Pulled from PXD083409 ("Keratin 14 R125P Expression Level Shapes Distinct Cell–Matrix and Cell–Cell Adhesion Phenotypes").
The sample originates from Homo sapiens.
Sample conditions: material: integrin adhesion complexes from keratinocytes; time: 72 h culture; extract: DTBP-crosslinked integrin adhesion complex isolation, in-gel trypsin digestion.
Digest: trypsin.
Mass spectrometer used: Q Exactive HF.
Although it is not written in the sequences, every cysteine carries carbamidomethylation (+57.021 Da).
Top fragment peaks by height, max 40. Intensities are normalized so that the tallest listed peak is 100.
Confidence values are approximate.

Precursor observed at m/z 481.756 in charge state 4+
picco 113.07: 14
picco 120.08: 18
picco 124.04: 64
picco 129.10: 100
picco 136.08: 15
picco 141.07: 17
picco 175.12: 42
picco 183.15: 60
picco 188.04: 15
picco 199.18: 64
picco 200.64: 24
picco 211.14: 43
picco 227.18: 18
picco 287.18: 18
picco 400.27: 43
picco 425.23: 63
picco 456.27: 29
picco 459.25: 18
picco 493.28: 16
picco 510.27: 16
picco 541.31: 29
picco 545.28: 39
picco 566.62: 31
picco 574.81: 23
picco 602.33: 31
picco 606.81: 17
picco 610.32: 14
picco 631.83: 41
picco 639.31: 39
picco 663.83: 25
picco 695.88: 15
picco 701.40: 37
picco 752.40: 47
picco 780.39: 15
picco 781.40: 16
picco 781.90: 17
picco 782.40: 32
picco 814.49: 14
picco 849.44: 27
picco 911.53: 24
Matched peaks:
  175.12 y1 +R
  287.18 y4++ +ELR
  606.81 y9++
  663.83 y10++ +N
  566.62 y14+++
  227.18 b2 +IL
  574.81 y9-CH4SO++
  631.83 y10-CH4SO++
  199.18 a2
  136.08 immonium Y
Rank 1: ILAGDKNYITM(ox)DELRR (90%)
Calculated mass: 1922.9884 Da
Backbone bonds with an ion: 5 of 15
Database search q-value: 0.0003
Source protein: Alpha-actinin-1 (ACTN1, P12814)
Residues the ladder does not order: A3-K6, Y8-D12, E13-R15